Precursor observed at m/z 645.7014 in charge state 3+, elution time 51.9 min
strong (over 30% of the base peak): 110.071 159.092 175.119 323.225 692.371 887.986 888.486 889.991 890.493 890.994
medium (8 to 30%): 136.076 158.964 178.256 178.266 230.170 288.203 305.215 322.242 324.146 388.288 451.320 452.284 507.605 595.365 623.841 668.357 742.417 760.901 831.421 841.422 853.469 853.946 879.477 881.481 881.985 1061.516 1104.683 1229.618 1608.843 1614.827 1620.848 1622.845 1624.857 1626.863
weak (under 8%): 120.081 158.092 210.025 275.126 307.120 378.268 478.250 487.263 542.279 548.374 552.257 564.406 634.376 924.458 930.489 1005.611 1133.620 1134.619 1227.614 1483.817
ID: (tmtpro)-FSEYVNNGLK(tmtpro)R, 90%
Mods: a TMTpro tag on the N-terminus and a TMTpro tag on K10 | Elemental formula: C75[13C]14H141N19[15N]4O24 | Calculated mass: 1934.0871 Da | Mass error: -2.4 ppm | Backbone bonds with an ion: 5 of 10 | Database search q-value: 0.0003 | Protein match: Mitochondrial import inner membrane translocase subunit Tim21 (Timm21, Q8CCM6) | Protein positions: 178-188 | Species: Mus musculus | Precursor neutral mass: 1934.082 Da
Peak labels: 120.081 (imm F), 136.076 (imm Y), 158.092 (y1-NH3), 175.119 (y1), 305.215 (tag ion), 452.284 (b1), 634.376 (y8++), 668.357 (b3), 742.417 (y10++), 831.421 (b4), 930.489 (b5), 1005.611 (y6), 1104.683 (y7), 1483.817 (y10)

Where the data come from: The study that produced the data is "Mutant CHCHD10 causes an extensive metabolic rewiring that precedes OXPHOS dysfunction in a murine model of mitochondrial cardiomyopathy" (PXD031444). The sample is from Mus musculus. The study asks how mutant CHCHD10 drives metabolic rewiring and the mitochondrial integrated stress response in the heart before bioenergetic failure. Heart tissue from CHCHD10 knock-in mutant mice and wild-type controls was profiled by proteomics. The sample: material: heart. Enzyme used for proteolysis: trypsin. Setup: Orbitrap Fusion Lumos, HCD.